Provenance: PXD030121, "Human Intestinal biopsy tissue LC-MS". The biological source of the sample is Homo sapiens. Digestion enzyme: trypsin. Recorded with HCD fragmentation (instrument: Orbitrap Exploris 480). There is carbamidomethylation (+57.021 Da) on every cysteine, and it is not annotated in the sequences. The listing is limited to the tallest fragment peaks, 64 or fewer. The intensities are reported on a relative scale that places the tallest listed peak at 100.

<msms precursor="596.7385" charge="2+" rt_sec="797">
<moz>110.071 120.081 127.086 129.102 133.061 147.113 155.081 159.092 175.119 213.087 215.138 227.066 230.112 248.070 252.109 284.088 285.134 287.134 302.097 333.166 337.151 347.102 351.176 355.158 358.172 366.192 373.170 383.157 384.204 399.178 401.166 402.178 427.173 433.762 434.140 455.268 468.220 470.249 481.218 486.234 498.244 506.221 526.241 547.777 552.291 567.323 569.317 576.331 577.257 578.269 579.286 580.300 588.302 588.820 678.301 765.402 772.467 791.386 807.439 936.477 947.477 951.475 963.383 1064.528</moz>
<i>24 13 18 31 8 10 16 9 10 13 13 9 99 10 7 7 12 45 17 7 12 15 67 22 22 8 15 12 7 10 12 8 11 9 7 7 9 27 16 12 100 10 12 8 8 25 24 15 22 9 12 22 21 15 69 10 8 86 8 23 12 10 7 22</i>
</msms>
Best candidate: SCGECIQAGPN
Probability correct: 99%
Competing matches: none close
Modifications: only the fixed ones
Monoisotopic mass: 1191.4649 Da
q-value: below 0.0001
Protein: Integrin beta-1 (ITGB1, P05556)
Residues: 34-44
Neutral mass: 1191.462 Da
Termini: one end was not made by the enzyme
Stretches of unproven order: S1-C2, G3-E4, C5-I6
Interpreted peaks: y1 133.061, y2-NH3 213.087, y2 230.112, b2 248.070, y3 287.134, y4 358.172, b4 434.140, y5 486.234, b9 963.383